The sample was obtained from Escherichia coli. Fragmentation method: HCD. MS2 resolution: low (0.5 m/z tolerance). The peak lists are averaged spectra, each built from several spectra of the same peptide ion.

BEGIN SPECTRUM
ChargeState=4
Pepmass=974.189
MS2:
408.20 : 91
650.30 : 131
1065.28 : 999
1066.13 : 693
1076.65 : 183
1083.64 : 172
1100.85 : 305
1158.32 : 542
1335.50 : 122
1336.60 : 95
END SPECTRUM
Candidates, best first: {"LEYDEPGSSGDANIMDAPEMQPHEGAAGTLEQHLQR": "60%"}
Identified fragments:
m/z 1065.28: y19^2+
m/z 1158.32: y21^2+
m/z 1100.85: y20^2+
m/z 1076.65: y31-NH3^3+ or y31-H2O^3+
m/z 650.30: b5
m/z 1335.50: b13
m/z 1336.60: b13 M+1